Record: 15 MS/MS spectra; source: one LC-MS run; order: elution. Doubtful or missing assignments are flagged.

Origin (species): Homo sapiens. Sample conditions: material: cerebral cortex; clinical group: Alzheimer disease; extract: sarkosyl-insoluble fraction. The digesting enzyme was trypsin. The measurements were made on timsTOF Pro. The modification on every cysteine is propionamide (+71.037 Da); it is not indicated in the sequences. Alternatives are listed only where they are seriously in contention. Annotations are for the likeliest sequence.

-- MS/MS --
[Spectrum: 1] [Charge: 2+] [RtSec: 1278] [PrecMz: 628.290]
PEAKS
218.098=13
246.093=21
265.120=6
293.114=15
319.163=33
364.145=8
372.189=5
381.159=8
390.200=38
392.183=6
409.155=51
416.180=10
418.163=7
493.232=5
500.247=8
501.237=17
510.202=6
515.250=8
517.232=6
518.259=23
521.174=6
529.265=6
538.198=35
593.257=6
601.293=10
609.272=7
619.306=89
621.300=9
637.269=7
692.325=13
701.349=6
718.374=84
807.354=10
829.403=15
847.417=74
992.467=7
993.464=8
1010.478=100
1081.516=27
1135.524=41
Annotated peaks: {"y3": 319.163, "y4": 390.200, "y5": 518.259, "y6": 619.306, "y7": 718.374, "y8": 847.417, "y9": 1010.478, "y10": 1081.516, "b2": 246.093, "b3": 409.155, "b4": 538.198, "b5": 637.269, "y4-H2O": 372.189, "y5-NH3": 501.237, "y6-H2O": 601.293, "y7-NH3": 701.349, "y8-H2O": 829.403, "y9-H2O": 992.467, "y9-NH3": 993.464, "a2": 218.098, "a3": 381.159, "a4": 510.202, "a5": 609.272, "internal YE-CO": 265.120, "internal YE": 293.114, "internal YEV": 392.183, "internal TQAN[+0.9840]": 416.180, "internal YEVT": 493.232}
Candidate peptides: {"CAYEVTQAN[+0.9840]GK": "95%"}
Theoretical neutral mass: 1254.5551 Da | Bonds covered: 8 of 10 | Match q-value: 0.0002 | Protein match: Syntaxin-binding protein 1 (STXBP1, P61764) | Precursor neutral mass: 1254.565 Da | Residues the ladder does not order: N9-K11

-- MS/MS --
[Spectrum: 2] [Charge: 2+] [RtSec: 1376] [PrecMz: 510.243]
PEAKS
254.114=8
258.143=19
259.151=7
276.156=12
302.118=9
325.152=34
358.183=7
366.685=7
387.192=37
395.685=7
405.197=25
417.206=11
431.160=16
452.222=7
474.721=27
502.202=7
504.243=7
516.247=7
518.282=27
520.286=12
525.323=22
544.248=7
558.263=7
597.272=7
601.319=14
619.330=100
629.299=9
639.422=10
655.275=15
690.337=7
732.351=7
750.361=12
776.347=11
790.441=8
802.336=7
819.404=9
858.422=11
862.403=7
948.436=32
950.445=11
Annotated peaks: {"y2": 276.156, "y3": 405.197, "y4": 518.282, "y5": 619.330, "y6": 750.361, "y7++": 417.206, "y8": 948.436, "y8++": 474.721, "b5": 502.202, "y2-H2O": 258.143, "y3-H2O": 387.192, "y5-H2O": 601.319, "y6-H2O": 732.351, "y6-H2O++": 366.685, "b6-H2O": 597.272, "internal DT[-18.0106]MT": 431.160}
Candidate peptides: {"ADT[-18.0106]MTLEEK": "60%", "AD[-18.0106]TMTLEEK": "15%", "ADTMT[-18.0106]LEEK": "10%"}
Positional isomers that this scan does not fully resolve.
Protein match: Neuronal-specific septin-3 (SEPTIN3, Q9UH03) | Precursor neutral mass: 1018.471 Da

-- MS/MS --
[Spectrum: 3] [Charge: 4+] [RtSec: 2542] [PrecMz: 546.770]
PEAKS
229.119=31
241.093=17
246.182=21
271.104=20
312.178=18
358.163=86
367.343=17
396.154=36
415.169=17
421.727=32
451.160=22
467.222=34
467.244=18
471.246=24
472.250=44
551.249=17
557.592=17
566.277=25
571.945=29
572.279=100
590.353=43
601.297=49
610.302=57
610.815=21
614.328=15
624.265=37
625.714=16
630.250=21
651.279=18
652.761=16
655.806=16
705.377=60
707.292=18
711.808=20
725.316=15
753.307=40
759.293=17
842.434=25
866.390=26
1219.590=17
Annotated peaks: {"y5": 590.353, "y6": 705.377, "y7": 842.434, "y7++": 421.727, "y8++": 472.250, "y10": 1219.590, "y10++": 610.302, "y16+++": 571.945, "b2": 229.119, "b3": 358.163, "b4": 471.246, "b9": 866.390, "y10-H2O++": 601.297, "internal PGDS[-18.0106]G": 396.154}
Candidate peptides: {"VEELPGDS[-18.0106]GVEFTHDESVKK": "15%", "VEELPGD[-18.0106]SGVEFTHDESVKK": "15%", "VEELPGDSGVE[-18.0106]FTHDESVKK": "5%"}
Positional isomers that this scan does not fully resolve.
Precursor neutral mass: 2183.051 Da

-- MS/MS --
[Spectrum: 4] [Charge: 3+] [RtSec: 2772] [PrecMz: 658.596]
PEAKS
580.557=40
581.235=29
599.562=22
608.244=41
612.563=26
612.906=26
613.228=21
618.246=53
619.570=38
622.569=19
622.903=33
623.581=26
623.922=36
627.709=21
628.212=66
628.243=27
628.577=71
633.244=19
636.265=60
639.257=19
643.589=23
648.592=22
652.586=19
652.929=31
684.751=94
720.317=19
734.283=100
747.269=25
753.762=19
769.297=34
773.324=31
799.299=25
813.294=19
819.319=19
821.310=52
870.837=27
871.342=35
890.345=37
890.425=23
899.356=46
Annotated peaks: {"y5": 636.265, "y6": 773.324, "y10++": 627.709, "y14+++": 580.557, "y5-H2O": 618.246, "parent-H2O+++": 652.586, "parent-NH3+++": 652.929}
Candidate peptides: {"FSVCVLGDQQHCDEAK + an iron(III) ion in place of three protons (+52.911 Da) (site open)": "40%"}
Precursor neutral mass: 1972.766 Da

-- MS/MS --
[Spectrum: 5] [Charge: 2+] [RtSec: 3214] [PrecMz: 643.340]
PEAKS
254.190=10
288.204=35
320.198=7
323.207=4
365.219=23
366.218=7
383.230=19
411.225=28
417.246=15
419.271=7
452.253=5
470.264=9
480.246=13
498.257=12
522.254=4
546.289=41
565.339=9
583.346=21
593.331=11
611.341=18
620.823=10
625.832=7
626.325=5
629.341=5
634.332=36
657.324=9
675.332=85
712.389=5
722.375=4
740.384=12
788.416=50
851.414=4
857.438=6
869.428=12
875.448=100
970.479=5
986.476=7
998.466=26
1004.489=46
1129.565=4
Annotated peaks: {"y2": 288.204, "y3": 417.246, "y4": 546.289, "y5": 675.332, "y6": 788.416, "b4": 498.257, "b5": 611.341, "b6": 740.384, "b7": 869.428, "b8": 998.466, "y5-H2O": 657.324, "b4-H2O": 480.246, "b5-H2O": 593.331, "b6-H2O": 722.375, "b7-H2O": 851.414, "a4": 470.264, "a5": 583.346, "a6": 712.389, "a8": 970.479, "parent-H2O++": 634.332}
Candidate peptides: {"[+27.9949]-ENLLLEEELR": "70%"}
Precursor neutral mass: 1284.665 Da

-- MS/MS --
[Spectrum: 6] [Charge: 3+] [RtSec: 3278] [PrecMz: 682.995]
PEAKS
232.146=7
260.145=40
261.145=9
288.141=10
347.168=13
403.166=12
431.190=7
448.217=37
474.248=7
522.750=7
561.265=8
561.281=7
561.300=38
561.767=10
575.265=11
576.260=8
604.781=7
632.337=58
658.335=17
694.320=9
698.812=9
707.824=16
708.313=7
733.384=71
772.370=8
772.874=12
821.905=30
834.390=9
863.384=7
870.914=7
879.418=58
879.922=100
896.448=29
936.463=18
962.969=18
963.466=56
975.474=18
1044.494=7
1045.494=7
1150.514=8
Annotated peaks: {"y3": 347.168, "y4": 448.217, "y5": 561.300, "y6": 632.337, "y7": 733.384, "y8": 896.448, "y12++": 694.320, "y13++": 772.370, "y14++": 821.905, "y15++": 879.418, "b2": 288.141, "b3": 403.166, "b5": 658.335, "b8": 975.474, "b9++": 575.265, "y4-NH3": 431.190, "y15-NH3++": 870.914, "b11-NH3++": 698.812, "a2": 260.145, "internal RPGY": 474.248, "y13++ iso1": 772.874, "y15++ iso1": 879.922}
Candidate peptides: {"CIDVRPGYCYTALTN[+0.9840]GR at M+2": "40%"}
Precursor neutral mass: 2045.963 Da (M+2 peak)

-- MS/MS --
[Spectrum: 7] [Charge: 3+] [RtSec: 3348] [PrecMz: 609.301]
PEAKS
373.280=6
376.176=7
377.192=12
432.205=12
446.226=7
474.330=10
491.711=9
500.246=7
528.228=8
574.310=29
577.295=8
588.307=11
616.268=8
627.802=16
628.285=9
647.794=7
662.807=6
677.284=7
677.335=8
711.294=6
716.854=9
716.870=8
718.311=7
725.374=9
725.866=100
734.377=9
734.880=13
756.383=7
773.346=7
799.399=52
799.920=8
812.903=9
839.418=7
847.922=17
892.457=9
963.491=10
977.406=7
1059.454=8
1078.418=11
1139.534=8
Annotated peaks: {"y3": 373.280, "y4": 474.330, "y8": 892.457, "y9": 963.491, "y12++": 627.802, "y13++": 677.335, "y14++": 725.866, "y15++": 799.399, "y16++": 847.922, "b3": 376.176, "b8++": 432.205, "y14-H2O++": 716.854, "y16-NH3++": 839.418, "b14-H2O++": 718.311}
Candidate peptides: {"MPFPVN[-17.0265]HGASSEDTLLK": "70%"}
Precursor neutral mass: 1824.881 Da

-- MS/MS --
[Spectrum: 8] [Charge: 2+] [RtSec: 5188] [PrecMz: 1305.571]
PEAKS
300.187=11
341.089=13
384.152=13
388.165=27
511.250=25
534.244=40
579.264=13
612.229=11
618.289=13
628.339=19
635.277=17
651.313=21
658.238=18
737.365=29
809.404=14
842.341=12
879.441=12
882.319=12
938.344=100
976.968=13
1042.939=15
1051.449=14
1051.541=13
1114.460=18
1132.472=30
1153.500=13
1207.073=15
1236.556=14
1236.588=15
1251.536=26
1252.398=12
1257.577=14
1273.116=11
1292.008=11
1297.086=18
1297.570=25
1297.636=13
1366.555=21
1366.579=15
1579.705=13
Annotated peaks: {"y4": 534.244, "y7": 938.344, "y10": 1251.536, "b3": 388.165, "b9": 1132.472, "b7-NH3": 842.341, "b9-H2O": 1114.460}
Candidate peptides: {"NCVDINECVLNSLLCDN[+0.9840]GQCR": "60%"}
Precursor neutral mass: 2609.127 Da

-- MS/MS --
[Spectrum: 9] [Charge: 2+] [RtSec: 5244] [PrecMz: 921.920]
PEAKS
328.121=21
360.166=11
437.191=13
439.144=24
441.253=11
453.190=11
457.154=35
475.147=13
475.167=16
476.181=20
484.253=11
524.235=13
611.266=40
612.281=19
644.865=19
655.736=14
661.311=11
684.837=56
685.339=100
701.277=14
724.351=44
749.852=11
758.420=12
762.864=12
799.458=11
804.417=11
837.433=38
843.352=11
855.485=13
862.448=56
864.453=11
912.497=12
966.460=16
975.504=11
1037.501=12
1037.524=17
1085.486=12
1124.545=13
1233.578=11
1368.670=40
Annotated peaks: {"y3": 453.190, "y4": 524.235, "y5": 611.266, "y6": 724.351, "y7": 837.433, "y8": 966.460, "y9": 1037.501, "y10": 1124.545, "y12": 1368.670, "y12++": 684.837, "b4": 475.167, "b4-H2O": 457.154, "b6-H2O": 701.277}
Candidate peptides: {"EDTEPFSAELLSAMM[+15.9949]R": "55%", "EDTEPFSAELLSAM[+15.9949]MR": "45%"}
Positional isomers that this scan does not fully resolve.
Protein match: Guanine nucleotide-binding protein G(o) subunit alpha (GNAO1, P09471) | Precursor neutral mass: 1841.825 Da

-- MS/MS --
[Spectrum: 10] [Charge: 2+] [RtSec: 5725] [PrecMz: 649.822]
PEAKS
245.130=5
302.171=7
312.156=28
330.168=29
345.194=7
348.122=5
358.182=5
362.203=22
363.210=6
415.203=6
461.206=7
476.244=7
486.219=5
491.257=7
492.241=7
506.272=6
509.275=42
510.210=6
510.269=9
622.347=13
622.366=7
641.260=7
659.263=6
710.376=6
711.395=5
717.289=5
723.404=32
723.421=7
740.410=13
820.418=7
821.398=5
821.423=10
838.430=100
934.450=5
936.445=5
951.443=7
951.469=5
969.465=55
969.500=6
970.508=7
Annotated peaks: {"y3": 362.203, "y4": 509.275, "y5": 622.347, "y6": 723.404, "y7": 838.430, "y8": 969.465, "b3": 330.168, "b4": 461.206, "y4-H2O": 491.257, "y4-NH3": 492.241, "y7-H2O": 820.418, "y7-NH3": 821.398, "y8-H2O": 951.469, "b3-H2O": 312.156, "b6-H2O": 659.263, "a3": 302.171, "internal LM": 245.130, "internal MDT": 348.122}
Candidate peptides: {"[+27.9949]-STLMDTLFNTK": "85%"}
Theoretical neutral mass: 1297.6224 Da | Bonds covered: 6 of 10 | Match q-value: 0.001 | Precursor neutral mass: 1297.629 Da | Residues the ladder does not order: S1-L3, N9-K11

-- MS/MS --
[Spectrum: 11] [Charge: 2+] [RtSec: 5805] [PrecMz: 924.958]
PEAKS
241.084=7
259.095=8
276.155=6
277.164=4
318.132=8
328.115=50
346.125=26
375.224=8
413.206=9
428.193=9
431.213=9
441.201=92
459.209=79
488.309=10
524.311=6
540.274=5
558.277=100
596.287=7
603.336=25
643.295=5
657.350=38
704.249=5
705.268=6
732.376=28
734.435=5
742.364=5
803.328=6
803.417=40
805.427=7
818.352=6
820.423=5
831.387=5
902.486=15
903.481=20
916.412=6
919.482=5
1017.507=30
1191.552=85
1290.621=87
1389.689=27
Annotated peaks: {"y2": 276.155, "y3": 375.224, "y4": 488.309, "y5": 603.336, "y6": 732.376, "y7": 803.417, "y8": 902.486, "y9": 1017.507, "y10": 1191.552, "y10++": 596.287, "y11": 1290.621, "y12": 1389.689}
Candidate peptides: {"[+43.0058]-SESLVVCDVAEDLVEK": "50%"}
Precursor neutral mass: 1847.901 Da

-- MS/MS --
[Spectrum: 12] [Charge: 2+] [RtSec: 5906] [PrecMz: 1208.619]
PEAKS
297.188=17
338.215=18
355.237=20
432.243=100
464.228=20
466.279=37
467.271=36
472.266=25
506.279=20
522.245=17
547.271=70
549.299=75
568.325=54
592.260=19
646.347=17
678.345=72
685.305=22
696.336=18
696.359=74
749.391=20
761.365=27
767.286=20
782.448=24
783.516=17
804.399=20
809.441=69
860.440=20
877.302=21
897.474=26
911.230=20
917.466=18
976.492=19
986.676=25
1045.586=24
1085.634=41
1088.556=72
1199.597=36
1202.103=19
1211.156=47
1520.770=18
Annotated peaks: {"y4": 432.243, "y5": 547.271, "y6": 646.347, "y7": 761.365, "y10": 1088.556, "y14": 1520.770, "y15++": 804.399, "b6": 696.359, "b7": 809.441, "b5-H2O": 549.299, "b6-H2O": 678.345, "parent-H2O++": 1199.597, "internal LLQ": 355.237}
Candidate peptides: {"[-18.0106]-ELLQTELSGFLDAQKDVDAVDK": "40%"}
Precursor neutral mass: 2415.223 Da

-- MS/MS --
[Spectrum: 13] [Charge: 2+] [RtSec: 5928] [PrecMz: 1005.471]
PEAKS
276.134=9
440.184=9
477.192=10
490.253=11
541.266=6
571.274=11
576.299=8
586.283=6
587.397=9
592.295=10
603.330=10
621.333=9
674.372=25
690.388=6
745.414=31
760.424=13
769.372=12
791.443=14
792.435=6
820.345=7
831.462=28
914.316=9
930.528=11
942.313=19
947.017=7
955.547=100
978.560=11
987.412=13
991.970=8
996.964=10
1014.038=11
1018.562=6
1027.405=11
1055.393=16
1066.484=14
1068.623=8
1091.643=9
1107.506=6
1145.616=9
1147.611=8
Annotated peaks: {"y9": 1066.484, "b5": 571.274, "b4-H2O": 440.184}
Candidate peptides: {"ENVDIWSVGCIMGEMVR at M+1": "60%"}
Precursor neutral mass: 2008.927 Da (M+1 peak)

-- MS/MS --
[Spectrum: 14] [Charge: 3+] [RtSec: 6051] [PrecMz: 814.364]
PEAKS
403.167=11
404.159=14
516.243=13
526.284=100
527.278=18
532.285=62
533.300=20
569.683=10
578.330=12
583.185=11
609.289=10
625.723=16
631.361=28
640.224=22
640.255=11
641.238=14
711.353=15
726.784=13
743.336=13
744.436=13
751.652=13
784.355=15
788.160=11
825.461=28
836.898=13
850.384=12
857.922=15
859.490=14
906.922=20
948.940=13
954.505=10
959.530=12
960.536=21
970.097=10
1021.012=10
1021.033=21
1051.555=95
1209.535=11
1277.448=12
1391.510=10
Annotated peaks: {"y6": 825.461, "y7": 954.505, "y8": 1051.555, "y8++": 526.284, "b10": 1277.448, "y4-NH3": 532.285}
Candidate peptides: {"VFIMDSCDELIPEYLNFIR + an iron(III) ion in place of three protons (+52.911 Da) (site open)": "40%"}
Precursor neutral mass: 2440.070 Da

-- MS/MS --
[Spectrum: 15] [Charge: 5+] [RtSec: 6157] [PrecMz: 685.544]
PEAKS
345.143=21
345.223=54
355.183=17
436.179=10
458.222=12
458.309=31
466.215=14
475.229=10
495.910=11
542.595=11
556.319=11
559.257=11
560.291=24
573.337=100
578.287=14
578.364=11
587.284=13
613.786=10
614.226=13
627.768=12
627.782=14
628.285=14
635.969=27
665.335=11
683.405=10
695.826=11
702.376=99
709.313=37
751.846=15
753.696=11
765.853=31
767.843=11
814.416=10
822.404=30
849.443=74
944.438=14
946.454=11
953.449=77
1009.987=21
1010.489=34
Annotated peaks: {"y3": 345.223, "y4": 458.309, "y5": 573.337, "y6": 702.376, "y7": 849.443, "b14++": 822.404, "b16++": 953.449, "b16+++": 635.969, "b17++": 1009.987, "y5-NH3": 556.319, "b16-H2O++": 944.438, "internal TGGE": 345.143, "b17++ iso1": 1010.489}
Candidate peptides: {"LHDSISEEGFH[+15.9949]YLVFDLVTGGELFEDIVAR": "20%", "LH[+15.9949]DSISEEGFHYLVFDLVTGGELFEDIVAR": "15%"}
Positional isomers that this scan does not fully resolve.
Precursor neutral mass: 3422.684 Da